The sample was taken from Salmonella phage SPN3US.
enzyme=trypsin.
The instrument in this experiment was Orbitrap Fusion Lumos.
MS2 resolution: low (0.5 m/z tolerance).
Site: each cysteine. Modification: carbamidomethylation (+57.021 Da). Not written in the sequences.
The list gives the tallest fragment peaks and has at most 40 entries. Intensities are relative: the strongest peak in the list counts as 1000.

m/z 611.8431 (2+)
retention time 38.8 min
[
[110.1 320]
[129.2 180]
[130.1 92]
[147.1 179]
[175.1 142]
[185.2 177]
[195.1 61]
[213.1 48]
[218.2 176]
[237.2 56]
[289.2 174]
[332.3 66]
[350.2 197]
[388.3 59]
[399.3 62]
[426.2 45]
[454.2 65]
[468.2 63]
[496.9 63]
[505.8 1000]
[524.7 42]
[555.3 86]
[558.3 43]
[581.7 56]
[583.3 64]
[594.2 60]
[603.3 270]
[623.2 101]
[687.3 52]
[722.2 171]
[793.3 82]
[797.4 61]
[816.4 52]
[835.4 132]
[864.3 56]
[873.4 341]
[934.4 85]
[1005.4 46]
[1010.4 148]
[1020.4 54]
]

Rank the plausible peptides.
LVHGEEGLVAAK
Posterior probability: 0.99

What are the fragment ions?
[(147.1, "y1"), (218.2, "y2"), (289.2, "y3"), (388.3, "y4"), (558.3, "y6"), (687.3, "y7"), (816.4, "y8"), (873.4, "y9"), (1010.4, "y10"), (505.8, "y10++"), (555.3, "y11++"), (213.1, "b2"), (350.2, "b3"), (722.2, "b7"), (835.4, "b8"), (934.4, "b9"), (1005.4, "b10"), (129.2, "y1-H2O"), (496.9, "y10-H2O++"), (195.1, "b2-H2O"), (332.3, "b3-H2O"), (185.2, "a2"), (110.1, "immonium H")]

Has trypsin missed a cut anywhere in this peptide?
No missed cleavages.